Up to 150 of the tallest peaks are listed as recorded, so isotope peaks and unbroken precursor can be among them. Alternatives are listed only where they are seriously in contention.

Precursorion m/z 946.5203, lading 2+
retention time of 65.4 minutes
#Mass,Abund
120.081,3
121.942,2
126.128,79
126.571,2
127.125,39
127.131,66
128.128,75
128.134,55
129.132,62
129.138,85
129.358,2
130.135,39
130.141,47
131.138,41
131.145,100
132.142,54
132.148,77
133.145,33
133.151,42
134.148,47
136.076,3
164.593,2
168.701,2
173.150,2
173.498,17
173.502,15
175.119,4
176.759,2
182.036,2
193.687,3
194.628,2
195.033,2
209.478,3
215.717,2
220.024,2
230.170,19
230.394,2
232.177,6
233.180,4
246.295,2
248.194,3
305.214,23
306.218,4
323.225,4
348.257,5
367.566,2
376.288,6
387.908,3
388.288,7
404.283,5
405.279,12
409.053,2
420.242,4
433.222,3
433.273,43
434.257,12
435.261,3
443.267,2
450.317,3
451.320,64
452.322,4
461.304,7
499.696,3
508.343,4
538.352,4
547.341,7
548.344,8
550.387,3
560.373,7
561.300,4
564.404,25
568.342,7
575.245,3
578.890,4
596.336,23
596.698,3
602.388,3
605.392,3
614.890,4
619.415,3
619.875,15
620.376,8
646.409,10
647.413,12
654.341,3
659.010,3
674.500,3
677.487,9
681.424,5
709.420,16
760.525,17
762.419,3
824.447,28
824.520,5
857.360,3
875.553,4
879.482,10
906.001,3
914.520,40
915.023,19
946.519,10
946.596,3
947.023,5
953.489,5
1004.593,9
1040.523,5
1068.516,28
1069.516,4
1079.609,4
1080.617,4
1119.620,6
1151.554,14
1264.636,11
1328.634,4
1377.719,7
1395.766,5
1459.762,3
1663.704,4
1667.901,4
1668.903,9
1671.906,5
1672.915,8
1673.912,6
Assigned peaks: {"131.145": "tag reporter", "129.138": "tag reporter", "126.128": "tag reporter", "132.148": "tag reporter", "128.128": "tag reporter", "127.131": "tag reporter", "451.320": "y1", "129.132": "tag reporter", "128.134": "tag reporter", "132.142": "tag reporter", "134.148": "tag reporter", "130.141": "tag reporter", "433.273": "b1", "133.151": "tag reporter", "131.138": "tag reporter", "914.520": "prec-CH4SO^2", "130.135": "tag reporter", "127.125": "tag reporter", "133.145": "tag reporter", "824.447": "b4", "1068.516": "b6", "564.404": "y2", "596.336": "b2", "305.214": "whole tag", "915.023": "prec-CH4SO^2 13C", "760.525": "y4-CH4SO", "709.420": "b3", "1151.554": "b7-CH4SO", "405.279": "a1", "1264.636": "b8-CH4SO", "946.519": "prec^2", "1004.593": "y6-CH4SO", "677.487": "y3", "1377.719": "b9-CH4SO", "568.342": "a2", "1119.620": "y7-CH4SO", "1040.523": "a6", "953.489": "b5", "947.023": "prec^2 13C", "1395.766": "y9-CH4SO", "824.520": "y4", "681.424": "a3", "452.322": "y1 13C", "1328.634": "b8", "1069.516": "b6 13C", "875.553": "y5-CH4SO", "306.218": "whole tag 13C", "1459.762": "y9", "136.076": "imm(Y)"}
Possible sequences:
#1 [TMTpro]-QYLDEDM[Oxidation]LLK[TMTpro] 0.99
PTMs: a TMTpro tag on the N-terminus, oxidation on M7 and a TMTpro tag on K10 | Elemental formula: C72[13C]14H140N14[15N]4O26S | Error: +0.1 ppm | Cleavages seen: 9 of 9 | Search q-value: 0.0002 | Source protein: Secretogranin-2 (Scg2, P10362) | Location: 585-594 | Observed mass: 1891.026 Da

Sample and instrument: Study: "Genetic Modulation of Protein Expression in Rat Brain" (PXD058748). Organism of origin: Rattus norvegicus. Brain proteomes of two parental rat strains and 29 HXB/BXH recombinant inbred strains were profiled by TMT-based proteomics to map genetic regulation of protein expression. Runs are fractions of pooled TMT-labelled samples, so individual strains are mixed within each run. Sample conditions: material: whole brain. Digested with trypsin. Instrument: Orbitrap Fusion, HCD.